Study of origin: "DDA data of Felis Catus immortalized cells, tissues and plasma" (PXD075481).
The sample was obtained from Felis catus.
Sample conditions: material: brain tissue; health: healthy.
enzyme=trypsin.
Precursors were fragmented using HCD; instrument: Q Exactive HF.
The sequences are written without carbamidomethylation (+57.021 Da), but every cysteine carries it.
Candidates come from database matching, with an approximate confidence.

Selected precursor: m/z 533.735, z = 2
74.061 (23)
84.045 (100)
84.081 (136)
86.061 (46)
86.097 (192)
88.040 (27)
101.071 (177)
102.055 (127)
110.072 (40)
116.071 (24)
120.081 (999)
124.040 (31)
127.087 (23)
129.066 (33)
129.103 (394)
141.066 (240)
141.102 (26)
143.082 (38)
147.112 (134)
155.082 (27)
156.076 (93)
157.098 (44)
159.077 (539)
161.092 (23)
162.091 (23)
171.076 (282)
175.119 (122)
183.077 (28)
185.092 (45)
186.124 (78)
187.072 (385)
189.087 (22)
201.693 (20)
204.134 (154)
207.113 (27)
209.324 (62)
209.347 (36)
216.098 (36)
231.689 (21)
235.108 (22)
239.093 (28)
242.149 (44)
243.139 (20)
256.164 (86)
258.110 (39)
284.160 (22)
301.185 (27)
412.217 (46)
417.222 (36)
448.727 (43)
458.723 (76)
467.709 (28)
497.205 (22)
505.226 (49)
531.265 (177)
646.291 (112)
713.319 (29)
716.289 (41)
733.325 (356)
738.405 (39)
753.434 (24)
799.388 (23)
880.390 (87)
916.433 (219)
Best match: DAFSDNNQR - 99%
Theoretical neutral mass: 1065.4476 Da | Protein match: Ig-like domain-containing protein (A0ABI7Y275) | Organism: Felis catus | Neutral mass: 1065.455 Da | Order taken from the database: D1-A2, N7-Q8
Annotated peaks:
84.045 Q-NH3 immonium
88.040 a1
101.071 Q immonium
120.081 F immonium
159.077 a2
175.119 y1
187.072 b2
207.113 internal-FS-CO
235.108 internal-FS
417.222 y3
467.709 y8-NH3^2+
531.265 y4
646.291 y5
733.325 y6
880.390 y7